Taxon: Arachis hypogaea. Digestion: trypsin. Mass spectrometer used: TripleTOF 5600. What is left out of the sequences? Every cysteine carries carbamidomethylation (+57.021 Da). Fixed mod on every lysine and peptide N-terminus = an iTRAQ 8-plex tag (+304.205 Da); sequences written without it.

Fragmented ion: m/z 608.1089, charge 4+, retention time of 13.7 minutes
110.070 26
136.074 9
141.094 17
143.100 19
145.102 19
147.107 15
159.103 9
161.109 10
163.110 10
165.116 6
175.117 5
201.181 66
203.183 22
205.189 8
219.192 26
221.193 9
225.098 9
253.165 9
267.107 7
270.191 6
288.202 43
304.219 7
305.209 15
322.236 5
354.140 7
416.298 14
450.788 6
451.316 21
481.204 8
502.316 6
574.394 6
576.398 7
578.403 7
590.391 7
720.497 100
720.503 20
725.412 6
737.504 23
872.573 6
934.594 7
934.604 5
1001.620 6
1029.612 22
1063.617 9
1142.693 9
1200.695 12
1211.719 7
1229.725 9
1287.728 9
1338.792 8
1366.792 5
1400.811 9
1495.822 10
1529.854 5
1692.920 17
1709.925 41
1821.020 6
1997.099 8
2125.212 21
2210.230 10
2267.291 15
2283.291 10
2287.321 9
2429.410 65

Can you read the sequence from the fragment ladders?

Precursor m/z 608.1089, charge 4+, neutral mass 2428.406 Da.

y series, C-terminal residue first, counted from water plus a proton (19.018):
y1 451.316: +432.298 = K(+304.21)
y3 720.503: +269.187 = a gap that fits L/I + R (order open)
y5 934.594: +214.091 = a gap that fits D + V (order open)
y7 1200.695: +266.101 = a gap that fits E + H (order open)
y8 1287.728: +87.033 = S
y9 1400.811: +113.083 = L/I
y10 1529.854: +129.043 = E
y11 1692.920: +163.066 = Y
Difference between MH+ and the last y ion: 736.49 = K(+304.21) with the terminal +304.21

From a start of one proton (1.007), the b ions read from the N-terminal end:
b1 737.504: +736.497 = K(+304.21) with the terminal +304.21
b3 1029.612: +292.108 = a gap that fits E + Y (order open)
b4 1142.693: +113.081 = L/I
b5 1229.725: +87.032 = S
b6 1366.792: +137.067 = H
b7 1495.822: +129.030 = E
b9 1709.925: +214.103 = a gap that fits D + V (order open)
From the end of the b ladder to the whole peptide (MH+, less water): 701.48 = a stretch that the mass alone does not identify

Combined: KYELSHE{214.103}{269.187}K. These steps give only the mass of each gap. L stands for leucine or isoleucine, which have the same mass.

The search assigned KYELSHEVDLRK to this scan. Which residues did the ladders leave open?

214.103: VD, 214.095 by calculation
269.187: LR, 269.185 by calculation
Peptide mass: 2428.421 Da (calculated).

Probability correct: 99%
Annotated peaks: {"110.070": "imm H", "136.074": "imm Y", "305.209": "whole tag", "354.140": "internal-SHE", "450.788": "b2++", "451.316": "y1", "481.204": "internal-HEVD", "590.391": "y2-NH3", "720.503": "y3", "737.504": "b1", "872.573": "a2", "934.594": "y5", "1001.620": "a3", "1029.612": "b3", "1142.693": "b4", "1200.695": "y7", "1211.719": "b5-H2O", "1229.725": "b5", "1287.728": "y8", "1338.792": "a6", "1366.792": "b6", "1400.811": "y9", "1495.822": "b7", "1529.854": "y10", "1692.920": "y11", "1709.925": "b9", "2429.410": "p"}